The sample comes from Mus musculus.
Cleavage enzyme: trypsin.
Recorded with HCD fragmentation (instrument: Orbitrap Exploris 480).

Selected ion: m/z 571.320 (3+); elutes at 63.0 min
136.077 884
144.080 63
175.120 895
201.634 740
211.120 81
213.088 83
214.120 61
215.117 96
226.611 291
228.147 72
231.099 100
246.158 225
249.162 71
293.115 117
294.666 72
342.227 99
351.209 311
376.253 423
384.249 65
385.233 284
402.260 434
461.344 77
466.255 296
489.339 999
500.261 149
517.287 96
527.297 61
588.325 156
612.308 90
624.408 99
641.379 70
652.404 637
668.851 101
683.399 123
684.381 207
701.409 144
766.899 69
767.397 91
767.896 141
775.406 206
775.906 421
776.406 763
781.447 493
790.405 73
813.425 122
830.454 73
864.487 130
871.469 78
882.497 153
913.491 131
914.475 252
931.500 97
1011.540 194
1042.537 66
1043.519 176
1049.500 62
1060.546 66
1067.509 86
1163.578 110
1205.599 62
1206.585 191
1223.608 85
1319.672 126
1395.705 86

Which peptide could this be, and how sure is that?
[+304.2071]-ALYETELADARR (confidence 0.99)

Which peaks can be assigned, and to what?
b2 (489.34), y1 (175.12), imm. Y (136.08), y3 2+ (201.63), b3 (652.40), b4 (781.45), y3 (402.26), b1 (376.25), y6 2+ (351.21), y8 2+ (466.26), y3-NH3 (385.23), y8-NH3 (914.48), y6-NH3 (684.38), b6 (1011.54), y10-NH3 (1206.59), y9-NH3 (1043.52), y5 (588.33), b5 (882.50), y4-NH3 (500.26), y6 (701.41), y8-H2O (913.49), b5-H2O (864.49), y11-NH3 (1319.67), y6-H2O (683.40), y7-NH3 (813.43), internal-YE (293.12), y11 2+ (668.85), internal-ET (231.10), a3 (624.41), y8 (931.50), y4 (517.29), y10 2+ (612.31), y10 (1223.61), internal-ET-H2O (213.09), a2 (461.34), y7 (830.45), internal-AR (228.15), y5 2+ (294.67), y9 (1060.55), y9-H2O (1042.54), y3-H2O (384.25), y10-H2O (1205.60)

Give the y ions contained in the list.
y1, y3, y4, y5, y6, y7, y8, y9, y10 and y11.

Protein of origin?
Lamin-B1 (Lmnb1, P14733), residues 81 to 92.

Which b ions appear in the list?
b1, b2, b3, b4, b5 and b6.